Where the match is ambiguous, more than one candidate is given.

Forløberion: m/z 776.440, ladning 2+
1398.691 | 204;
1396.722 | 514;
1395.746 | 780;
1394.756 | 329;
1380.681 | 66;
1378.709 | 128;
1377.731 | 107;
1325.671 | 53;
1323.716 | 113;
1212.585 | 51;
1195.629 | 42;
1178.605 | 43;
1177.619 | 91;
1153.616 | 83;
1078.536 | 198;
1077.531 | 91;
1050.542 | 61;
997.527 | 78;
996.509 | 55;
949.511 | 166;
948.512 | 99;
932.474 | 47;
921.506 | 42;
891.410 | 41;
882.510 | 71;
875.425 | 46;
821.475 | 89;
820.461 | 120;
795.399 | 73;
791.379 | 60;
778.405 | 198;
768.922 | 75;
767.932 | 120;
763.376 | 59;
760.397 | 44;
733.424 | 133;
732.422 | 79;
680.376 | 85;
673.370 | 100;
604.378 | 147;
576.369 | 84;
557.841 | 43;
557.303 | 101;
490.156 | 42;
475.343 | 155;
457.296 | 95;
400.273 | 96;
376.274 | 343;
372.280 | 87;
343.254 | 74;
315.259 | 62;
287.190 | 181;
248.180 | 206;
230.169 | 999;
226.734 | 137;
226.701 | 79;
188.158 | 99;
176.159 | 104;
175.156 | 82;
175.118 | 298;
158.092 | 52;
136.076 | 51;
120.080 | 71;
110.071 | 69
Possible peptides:
1. [TMT6plex]-GLGFQSEEVK[TMT6plex], 0.99
Modifications: a TMT 6/10/11-plex tag on the N-terminus and a TMT 6/10/11-plex tag on K10 | Molecular formula: C64[13C]8H116N14[15N]2O21 | Calculated monoisotopic mass: 1550.8710 Da | Bonds covered: 8 of 9 | Observed mass: 1550.865 Da
Assignments: [(120.08, "imm F"), (230.17, "intact tag"), (287.19, "b1"), (372.28, "a2"), (376.27, "y1"), (400.27, "b2"), (457.30, "b3"), (475.34, "y2"), (732.42, "b5"), (733.42, "y4"), (767.93, "parent-NH3^2"), (820.46, "y5"), (821.48, "y5 isotope"), (948.51, "b7"), (1077.53, "b8")]

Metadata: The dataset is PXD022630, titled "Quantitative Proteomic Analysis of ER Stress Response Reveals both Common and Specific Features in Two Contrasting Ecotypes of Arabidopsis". Organism of origin: Arabidopsis thaliana. Recorded for this sample: material: whole seedlings. The digesting enzyme was trypsin. The instrument in this experiment was Q Exactive; ions were fragmented by HCD.